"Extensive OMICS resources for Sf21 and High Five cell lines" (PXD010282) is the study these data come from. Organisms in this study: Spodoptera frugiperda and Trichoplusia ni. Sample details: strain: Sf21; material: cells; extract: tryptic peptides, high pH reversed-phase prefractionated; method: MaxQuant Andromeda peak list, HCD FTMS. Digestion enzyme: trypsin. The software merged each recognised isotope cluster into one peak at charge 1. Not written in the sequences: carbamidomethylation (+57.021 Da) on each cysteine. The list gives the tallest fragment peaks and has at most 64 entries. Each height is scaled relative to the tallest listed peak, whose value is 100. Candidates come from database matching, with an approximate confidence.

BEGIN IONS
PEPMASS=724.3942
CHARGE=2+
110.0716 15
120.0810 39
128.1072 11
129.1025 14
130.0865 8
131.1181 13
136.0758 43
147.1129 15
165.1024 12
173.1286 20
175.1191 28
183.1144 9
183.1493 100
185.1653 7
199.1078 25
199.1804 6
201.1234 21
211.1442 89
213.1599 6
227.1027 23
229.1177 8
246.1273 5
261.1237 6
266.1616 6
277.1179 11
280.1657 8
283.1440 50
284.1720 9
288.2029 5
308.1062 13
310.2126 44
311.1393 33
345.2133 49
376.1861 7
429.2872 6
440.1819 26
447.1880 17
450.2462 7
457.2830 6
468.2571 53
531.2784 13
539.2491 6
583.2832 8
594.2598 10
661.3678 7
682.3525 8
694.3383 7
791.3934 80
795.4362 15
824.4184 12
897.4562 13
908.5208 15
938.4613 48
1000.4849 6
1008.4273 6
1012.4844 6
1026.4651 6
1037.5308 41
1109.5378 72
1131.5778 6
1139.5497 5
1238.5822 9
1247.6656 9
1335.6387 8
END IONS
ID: VTPIVFPYGEPTK, 0.99
PTMs: none | Calculated mass: 1446.7759 Da | Backbone bonds with an ion: 8 of 12 | Order not fixed by the main ion series: V1-T2, P3-I4, G9-E10, P11-T12
Peaks accounted for: 147.1129 (y1), 345.2133 (y3), 531.2784 (y5), 694.3383 (y6), 791.3934 (y7), 938.4613 (y8), 1037.5308 (y9), 1247.6656 (y11), 201.1234 (b2), 129.1025 (y1-H2O), 130.0865 (y1-NH3), 183.1144 (b2-H2O), 280.1657 (b3-H2O), 173.1286 (a2), 310.2126 (int(PIV)), 447.1880 (int(PYGE)), 457.2830 (int(PIVF)), 120.0810 (F immonium), 136.0758 (Y immonium)